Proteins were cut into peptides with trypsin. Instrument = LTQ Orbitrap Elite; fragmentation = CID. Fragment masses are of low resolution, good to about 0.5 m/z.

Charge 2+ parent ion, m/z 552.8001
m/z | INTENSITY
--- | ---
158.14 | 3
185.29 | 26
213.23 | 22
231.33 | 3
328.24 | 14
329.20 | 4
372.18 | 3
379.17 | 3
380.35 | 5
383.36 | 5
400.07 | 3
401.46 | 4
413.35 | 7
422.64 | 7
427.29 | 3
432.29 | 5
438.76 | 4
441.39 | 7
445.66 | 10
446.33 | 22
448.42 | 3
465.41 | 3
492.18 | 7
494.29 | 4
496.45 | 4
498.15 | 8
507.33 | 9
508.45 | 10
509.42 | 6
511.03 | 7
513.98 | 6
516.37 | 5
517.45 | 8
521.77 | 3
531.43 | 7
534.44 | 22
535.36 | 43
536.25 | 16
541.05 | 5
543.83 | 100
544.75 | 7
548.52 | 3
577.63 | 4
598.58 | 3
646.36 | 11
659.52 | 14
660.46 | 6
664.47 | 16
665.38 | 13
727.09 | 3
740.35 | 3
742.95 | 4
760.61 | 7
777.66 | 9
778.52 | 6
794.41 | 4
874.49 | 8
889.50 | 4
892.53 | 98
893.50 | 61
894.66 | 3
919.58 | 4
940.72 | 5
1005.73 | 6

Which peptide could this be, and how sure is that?
VIDLW(diox)DLAK
Confidence in the match: 90%
Runners-up: none close

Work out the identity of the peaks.
446.33 y4, 664.47 y5, 777.66 y6, 892.53 y7, 1005.73 y8, 213.23 b2, 328.24 b3, 441.39 b4, 659.52 b5, 646.36 y5-H2O, 874.49 y7-H2O, 185.29 a2, 413.35 a4, 543.83 precursor-H2O++, 660.46 b5 isotope, 893.50 y7 isotope

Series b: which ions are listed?
b2, b3, b4 and b5.

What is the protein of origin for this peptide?
LDL receptor related protein associated protein 1 (A0A8C0RWX1), residues 299 to 307; it is shared, with other genes numbering 4.

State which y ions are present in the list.
y4, y5, y6, y7 and y8.

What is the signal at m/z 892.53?
The peak at m/z 892.53 comes from y7, that is, the last 7 residues (DLWDLAK), charge 1+.